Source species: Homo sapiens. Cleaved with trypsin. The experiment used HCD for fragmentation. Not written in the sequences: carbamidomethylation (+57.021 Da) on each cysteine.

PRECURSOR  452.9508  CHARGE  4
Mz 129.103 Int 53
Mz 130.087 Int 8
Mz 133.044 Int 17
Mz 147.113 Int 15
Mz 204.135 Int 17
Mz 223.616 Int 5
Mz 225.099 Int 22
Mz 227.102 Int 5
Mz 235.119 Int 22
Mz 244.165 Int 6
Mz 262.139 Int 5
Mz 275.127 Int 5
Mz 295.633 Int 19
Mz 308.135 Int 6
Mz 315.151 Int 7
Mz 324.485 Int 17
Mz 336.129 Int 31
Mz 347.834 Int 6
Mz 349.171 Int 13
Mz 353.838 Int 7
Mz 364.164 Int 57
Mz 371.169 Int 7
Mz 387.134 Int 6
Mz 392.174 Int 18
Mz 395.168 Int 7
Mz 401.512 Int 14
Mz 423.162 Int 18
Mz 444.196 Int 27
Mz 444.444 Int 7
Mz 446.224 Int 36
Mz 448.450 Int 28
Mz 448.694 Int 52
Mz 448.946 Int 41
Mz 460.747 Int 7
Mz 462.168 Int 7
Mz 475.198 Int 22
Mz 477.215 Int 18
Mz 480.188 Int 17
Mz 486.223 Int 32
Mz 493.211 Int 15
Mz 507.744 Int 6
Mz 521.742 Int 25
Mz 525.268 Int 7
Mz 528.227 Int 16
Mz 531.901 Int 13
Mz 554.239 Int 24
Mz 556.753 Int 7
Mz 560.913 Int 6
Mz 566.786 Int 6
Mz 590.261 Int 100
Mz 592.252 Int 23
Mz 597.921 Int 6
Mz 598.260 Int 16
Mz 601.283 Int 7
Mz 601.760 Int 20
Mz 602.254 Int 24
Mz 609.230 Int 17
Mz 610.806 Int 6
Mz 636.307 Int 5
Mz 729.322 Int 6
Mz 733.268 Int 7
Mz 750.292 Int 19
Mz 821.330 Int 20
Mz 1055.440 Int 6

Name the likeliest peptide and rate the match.
QSHSGEKPHACPECGK 0.99

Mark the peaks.
y1+ 147.113, y2+ 204.135, y3+ 364.164, y4+ 493.211, y5+ 590.261, y5++ 295.633, y6+ 750.292, y7+ 821.330, y9+ 1055.440, y9++ 528.227, y14+++ 531.901, y15+++ 560.913, b10+++ 353.838, y1-H2O+ 129.103, y1-NH3+ 130.087, y4-H2O+ 475.198, y6-NH3+ 733.268, b3-NH3+ 336.129, b4-NH3+ 423.162, b5-NH3+ 480.188, b6-NH3+ 609.230, b10-NH3++ 521.742, b11-NH3++ 601.760, precursor-H2O++++ 448.450, precursor-NH3++++ 448.694, SH internal 225.099, PE internal 227.102, PH internal 235.119, CPE internal 387.134, immonium C(cam) 133.044, precursor-NH3++++ 13C 448.946

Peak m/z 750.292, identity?
Ion: y6+. m/z: 750.292. Corresponds to the last 6 residues (CPECGK), charge 1+.

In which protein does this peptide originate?
Zinc finger protein 444 (ZNF444, Q8N0Y2), residues 199 to 214.